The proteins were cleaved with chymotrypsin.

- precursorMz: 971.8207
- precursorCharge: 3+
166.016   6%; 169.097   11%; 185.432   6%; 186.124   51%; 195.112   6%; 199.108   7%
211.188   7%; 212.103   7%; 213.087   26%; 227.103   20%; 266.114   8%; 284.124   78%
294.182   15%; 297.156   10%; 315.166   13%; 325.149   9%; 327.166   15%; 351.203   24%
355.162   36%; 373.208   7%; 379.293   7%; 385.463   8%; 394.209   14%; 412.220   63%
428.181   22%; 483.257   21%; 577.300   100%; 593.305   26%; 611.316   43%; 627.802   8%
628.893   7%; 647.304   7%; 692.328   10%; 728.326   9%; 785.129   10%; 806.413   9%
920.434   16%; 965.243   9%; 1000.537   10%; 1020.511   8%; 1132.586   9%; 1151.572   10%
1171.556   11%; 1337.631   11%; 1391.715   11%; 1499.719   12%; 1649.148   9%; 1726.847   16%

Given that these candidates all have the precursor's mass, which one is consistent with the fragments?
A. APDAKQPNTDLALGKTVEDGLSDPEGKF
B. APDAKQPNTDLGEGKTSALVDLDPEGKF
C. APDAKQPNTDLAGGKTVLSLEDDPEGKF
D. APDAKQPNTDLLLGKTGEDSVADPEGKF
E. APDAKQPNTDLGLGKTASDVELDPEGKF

Pick B, APDAKQPNTDLGEGKTSALVDLDPEGKF.

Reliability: near certain, 99%
Annotated peaks: y5 at 577.300, b3 at 284.124, PDAK internal at 412.220, GK internal at 186.124, b6 at 611.316, b4 at 355.162, PD internal at 213.087, b6-H2O at 593.305, y3 at 351.203, PNTD internal at 428.181, b5 at 483.257, PE internal at 227.103, y8 at 920.434, a4 at 327.166, y2 at 294.182, DAK internal at 315.166, b2 at 169.097, y13 at 1391.715, b13 at 1337.631, b11 at 1151.572, y6 at 692.328, b6-H2O++ at 297.156, y10 at 1132.586, b3-H2O at 266.114, TSAL internal at 373.208, PN internal at 212.103, PE-CO internal at 199.108